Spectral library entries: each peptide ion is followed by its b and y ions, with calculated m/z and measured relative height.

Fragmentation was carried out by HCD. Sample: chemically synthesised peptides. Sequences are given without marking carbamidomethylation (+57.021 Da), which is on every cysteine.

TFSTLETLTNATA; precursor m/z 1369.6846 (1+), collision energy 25
(679.330, 220) = b6;(691.362, 200) = y7;
(780.377, 270) = b7;(893.461, 150) = b8;
(994.509, 260) = b9;(1108.552, 170) = b10;
(1179.589, 999) = b11;(1280.637, 130) = b12

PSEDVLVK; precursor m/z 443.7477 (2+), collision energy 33
(147.113, 699) = y1;(185.092, 190) = b2;
(246.181, 360) = y2;(314.135, 90) = b3;
(359.265, 230) = y3;(395.221, 10) = y7++;
(429.162, 380) = b4;(458.334, 160) = y4;
(528.230, 390) = b5;(573.361, 100) = y5;
(641.314, 150) = b6;(702.403, 250) = y6;
(740.383, 30) = b7;(789.435, 999) = y7

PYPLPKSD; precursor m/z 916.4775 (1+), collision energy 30
(261.123, 360) = b2;(349.172, 40) = y3;
(358.176, 280) = b3;(446.225, 999) = y4;
(471.260, 170) = b4;(559.309, 40) = y5;
(568.313, 30) = b5;(656.361, 470) = y6;
(696.408, 20) = b6;(783.440, 30) = b7;
(819.425, 100) = y7

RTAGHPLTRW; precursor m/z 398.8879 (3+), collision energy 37
(205.097, 30) = y1;(258.156, 50) = b2;
(262.140, 50) = b5++;(329.193, 70) = b3;
(336.695, 90) = y5++;(361.198, 40) = y2;
(386.215, 999) = b4;(462.246, 370) = y3;
(523.274, 310) = b5;(575.330, 619) = y4;
(672.383, 470) = y5

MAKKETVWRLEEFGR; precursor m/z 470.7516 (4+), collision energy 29
(175.119, 80) = y1;(190.108, 10) = y3++;
(203.085, 50) = b2;(232.140, 40) = y2;
(294.662, 20) = b5++;(331.180, 20) = b3;
(345.186, 20) = b6++;(379.209, 90) = y3;
(394.720, 20) = b7++;(397.880, 10) = y9+++;
(453.743, 80) = y7++;(458.252, 20) = b11+++;
(501.266, 20) = b12+++;(508.251, 60) = y4;
(517.276, 90) = y12+++;(546.783, 829) = y8++;
(550.289, 10) = b13+++;(559.974, 340) = y13+++;
(583.653, 999) = y14+++;(588.317, 20) = b5;
(596.317, 250) = y9++;(637.294, 10) = y5;
(646.841, 190) = y10++;(689.365, 20) = b6;
(711.362, 210) = y11++;(750.378, 20) = y6;
(751.395, 20) = b12++;(775.410, 290) = y12++

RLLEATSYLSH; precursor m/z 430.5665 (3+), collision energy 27
(156.077, 789) = y1;(243.109, 639) = y2;
(260.132, 80) = y4++;(270.192, 150) = b2;
(303.648, 80) = y5++;(356.193, 440) = y3;
(383.277, 330) = b3;(512.319, 909) = b4;
(519.256, 340) = y4;(583.356, 999) = b5;
(606.288, 619) = y5;(684.404, 150) = b6;
(707.336, 160) = y6;(771.436, 180) = b7

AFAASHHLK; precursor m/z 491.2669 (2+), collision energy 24
(147.113, 222) = y1;(219.113, 500) = b2;
(260.197, 111) = y2;(290.150, 278) = b3;
(346.696, 55) = y6++;(382.214, 611) = y7++;
(397.256, 166) = y3;(455.748, 389) = y8++;
(534.315, 111) = y4;(585.278, 111) = b6;
(621.347, 278) = y5;(692.384, 389) = y6;
(722.337, 111) = b7;(763.421, 999) = y7;
(835.421, 222) = b8